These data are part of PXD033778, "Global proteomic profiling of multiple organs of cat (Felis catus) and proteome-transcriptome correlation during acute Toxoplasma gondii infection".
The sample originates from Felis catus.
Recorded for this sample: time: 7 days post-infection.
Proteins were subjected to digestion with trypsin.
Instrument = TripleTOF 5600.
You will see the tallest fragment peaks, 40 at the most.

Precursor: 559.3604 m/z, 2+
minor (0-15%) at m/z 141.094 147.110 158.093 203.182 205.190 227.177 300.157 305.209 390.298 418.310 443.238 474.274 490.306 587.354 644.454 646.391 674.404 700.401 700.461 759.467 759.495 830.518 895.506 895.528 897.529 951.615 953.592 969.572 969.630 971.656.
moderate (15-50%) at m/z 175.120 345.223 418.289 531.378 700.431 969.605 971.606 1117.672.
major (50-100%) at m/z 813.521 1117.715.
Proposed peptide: [iTRAQ8plex]-LIIEGIR (prob. 95%)
Chemical formula: C44[13C]7H92N13[15N]O13
Error: -9.9 ppm
Share of listed intensity explained: 46%
Cleavages seen: 6 of 6
Interpreted peaks:
* 158.093 = y1-NH3
* 175.120 = y1
* 305.209 = intact tag
* 345.223 = y3
* 390.298 = a1
* 418.289 = b1
* 474.274 = y4
* 531.378 = b2
* 587.354 = y5
* 644.454 = b3
* 700.431 = y6
* 830.518 = b5
* 1117.715 = prec